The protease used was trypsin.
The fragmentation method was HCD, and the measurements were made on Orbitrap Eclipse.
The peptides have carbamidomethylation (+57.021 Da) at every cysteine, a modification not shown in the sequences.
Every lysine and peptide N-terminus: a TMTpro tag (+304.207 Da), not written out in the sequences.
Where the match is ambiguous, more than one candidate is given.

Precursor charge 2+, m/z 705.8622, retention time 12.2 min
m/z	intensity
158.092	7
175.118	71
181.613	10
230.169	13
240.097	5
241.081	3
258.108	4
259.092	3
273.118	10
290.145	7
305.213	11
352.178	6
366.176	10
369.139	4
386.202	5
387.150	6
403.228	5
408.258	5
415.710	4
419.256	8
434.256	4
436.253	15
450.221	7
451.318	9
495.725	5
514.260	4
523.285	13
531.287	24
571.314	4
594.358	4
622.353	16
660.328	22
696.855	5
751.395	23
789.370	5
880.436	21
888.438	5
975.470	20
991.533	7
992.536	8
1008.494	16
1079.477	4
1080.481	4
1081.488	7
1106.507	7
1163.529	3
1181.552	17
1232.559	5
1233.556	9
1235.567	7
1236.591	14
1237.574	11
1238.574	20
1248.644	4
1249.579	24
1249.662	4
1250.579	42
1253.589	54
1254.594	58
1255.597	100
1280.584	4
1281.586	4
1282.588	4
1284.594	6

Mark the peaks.
y1 175.118
y2 290.145
y3 403.228
y4 531.287
y5 660.328
y6 789.370
y7 888.438
y8 975.470
b1 436.253
b2 523.285
b3 622.353
b4 751.395
b5 880.436
b6 1008.494
y1-NH3 158.092
y2-NH3 273.118
y3-NH3 386.202
y4-NH3 514.260
a1 408.258
a3 594.358
prec-H2O++ 696.855
internal-EEQ-H2O 369.139
internal-EEQ 387.150
cleaved tag 305.213

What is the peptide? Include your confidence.
MSVEEQIDR
Confidence: 0.99